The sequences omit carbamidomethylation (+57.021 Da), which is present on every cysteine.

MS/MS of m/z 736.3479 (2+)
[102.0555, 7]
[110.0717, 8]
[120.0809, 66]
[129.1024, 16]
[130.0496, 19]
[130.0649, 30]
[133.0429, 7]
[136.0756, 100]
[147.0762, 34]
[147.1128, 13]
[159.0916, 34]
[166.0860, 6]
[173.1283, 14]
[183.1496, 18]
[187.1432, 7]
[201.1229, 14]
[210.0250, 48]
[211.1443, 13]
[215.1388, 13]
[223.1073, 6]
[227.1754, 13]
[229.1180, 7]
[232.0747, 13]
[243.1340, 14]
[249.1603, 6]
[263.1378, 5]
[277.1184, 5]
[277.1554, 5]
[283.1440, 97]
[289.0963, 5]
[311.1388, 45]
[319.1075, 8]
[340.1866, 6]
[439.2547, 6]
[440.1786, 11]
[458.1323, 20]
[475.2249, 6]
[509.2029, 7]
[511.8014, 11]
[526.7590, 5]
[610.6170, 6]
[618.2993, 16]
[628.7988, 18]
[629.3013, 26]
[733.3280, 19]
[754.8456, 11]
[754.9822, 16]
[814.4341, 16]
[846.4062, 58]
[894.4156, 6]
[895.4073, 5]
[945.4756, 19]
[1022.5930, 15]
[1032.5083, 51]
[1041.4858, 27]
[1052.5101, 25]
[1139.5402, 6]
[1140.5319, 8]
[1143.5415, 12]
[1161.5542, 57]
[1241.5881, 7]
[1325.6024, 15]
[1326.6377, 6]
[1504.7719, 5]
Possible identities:
1) YFESVLDREWQ, secure
Modified residues: none; Mass error: +2.2 ppm; Share of listed intensity explained: 57%; Bond coverage: 8 of 10; From protein: Dermatopontin (DPT, Q07507); Residues: 119-129; Precursor neutral mass: 1470.681 Da; Residues the ladder does not order: Y1-F2, R8-E9
Ion assignments: 102.06 = imm(E), 120.08 = imm(F), 130.05 = y1-NH3, 136.08 = imm(Y), 147.08 = y1, 159.09 = imm(W), 201.12 = int(LD-CO), 229.12 = int(LD), 277.12 = int(FE), 283.14 = a2, 311.14 = b2, 440.18 = b3, 509.20 = b4-H2O, 618.30 = y4, 733.33 = y5, 846.41 = y6, 945.48 = y7, 1032.51 = y8, 1139.54 = b9, 1143.54 = y9-H2O, 1161.55 = y9, 1325.60 = b10

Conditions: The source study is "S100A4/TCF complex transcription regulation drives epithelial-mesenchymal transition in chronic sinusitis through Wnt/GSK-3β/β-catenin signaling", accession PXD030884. The origin of the sample is Homo sapiens. Label-free proteomic comparison of nasal mucosal tissue from patients with chronic rhinosinusitis and matched non-CRS control subjects, to find differentially expressed proteins linked to epithelial-mesenchymal transition. Only one CRS patient run is present in this deposit. Tissue proteins digested in solution with trypsin after DTT reduction and iodoacetamide alkylation, C18 cleanup; EASY-nLC 1000 C18 nanoLC, 90 min gradient, Q Exactive Plus Orbitrap, data-dependent top-10 HCD, label-free MaxQuant quantification. Recorded for this sample: material: nasal mucosa tissue; clinical group: chronic rhinosinusitis. Enzyme used for proteolysis: trypsin. Fragmentation was carried out by HCD.